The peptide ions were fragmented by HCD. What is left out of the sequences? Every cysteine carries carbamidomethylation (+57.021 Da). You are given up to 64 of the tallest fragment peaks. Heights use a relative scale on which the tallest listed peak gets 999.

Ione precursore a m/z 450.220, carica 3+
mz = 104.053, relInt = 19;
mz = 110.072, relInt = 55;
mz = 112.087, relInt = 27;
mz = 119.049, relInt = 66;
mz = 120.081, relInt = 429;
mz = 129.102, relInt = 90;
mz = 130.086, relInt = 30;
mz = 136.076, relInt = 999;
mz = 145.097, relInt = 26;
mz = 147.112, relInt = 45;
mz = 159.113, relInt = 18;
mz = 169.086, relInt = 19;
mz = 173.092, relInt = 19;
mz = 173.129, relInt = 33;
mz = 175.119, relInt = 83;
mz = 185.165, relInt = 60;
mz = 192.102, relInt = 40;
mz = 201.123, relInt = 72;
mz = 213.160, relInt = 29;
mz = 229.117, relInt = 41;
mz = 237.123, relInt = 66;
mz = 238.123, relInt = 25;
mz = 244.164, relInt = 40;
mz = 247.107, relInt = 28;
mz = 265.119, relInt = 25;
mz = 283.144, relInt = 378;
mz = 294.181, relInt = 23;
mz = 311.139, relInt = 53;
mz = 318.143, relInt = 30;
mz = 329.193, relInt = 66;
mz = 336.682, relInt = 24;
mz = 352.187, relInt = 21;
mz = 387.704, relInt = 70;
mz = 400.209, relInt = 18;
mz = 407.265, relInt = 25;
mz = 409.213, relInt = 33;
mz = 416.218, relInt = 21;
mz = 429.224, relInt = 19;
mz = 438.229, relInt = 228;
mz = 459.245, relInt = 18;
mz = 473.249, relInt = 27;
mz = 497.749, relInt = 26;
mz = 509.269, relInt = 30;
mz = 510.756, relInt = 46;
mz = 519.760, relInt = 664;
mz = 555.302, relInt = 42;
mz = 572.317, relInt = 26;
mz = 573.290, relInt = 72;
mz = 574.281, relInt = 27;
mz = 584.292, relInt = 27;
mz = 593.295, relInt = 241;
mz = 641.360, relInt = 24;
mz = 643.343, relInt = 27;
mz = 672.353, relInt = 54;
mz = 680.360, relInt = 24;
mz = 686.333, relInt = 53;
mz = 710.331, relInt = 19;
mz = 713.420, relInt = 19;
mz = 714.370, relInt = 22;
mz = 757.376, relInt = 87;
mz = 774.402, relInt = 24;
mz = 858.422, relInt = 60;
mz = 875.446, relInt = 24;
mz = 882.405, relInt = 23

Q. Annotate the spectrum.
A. 136.076 imm Y, 519.760 y9²⁺, 120.081 imm F, 283.144 a2, 593.295 y10²⁺, 438.229 y8²⁺, 757.376 y7-NH3, 175.119 y1, 387.704 y7²⁺, 237.123 YT-CO internal, 329.193 y3, 858.422 y8-NH3, 686.333 y6-NH3, 311.139 b2, 510.756 y9-H2O²⁺, 555.302 y5-NH3, 247.107 YT-H2O internal, 584.292 y10-H2O²⁺, 112.087 imm R-NH3, 145.097 TA-CO internal, 265.119 YT internal, 875.446 y8, 774.402 y7, 352.187 y6²⁺, 173.092 TA internal, 429.224 y8-H2O²⁺, 104.053 imm M

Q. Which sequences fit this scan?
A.
1) YFYTAMSRPGR (secure, 99%)

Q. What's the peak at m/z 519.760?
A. The signal at m/z 519.760 is annotated y9²⁺: the last 9 residues (YTAMSRPGR), charge 2+.

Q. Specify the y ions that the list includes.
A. y1, y3, y6, y7, y8, y9 and y10.

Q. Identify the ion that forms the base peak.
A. At m/z 136.076 the ion is imm Y, which denotes the immonium ion of tyrosine.

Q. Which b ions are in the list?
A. b2.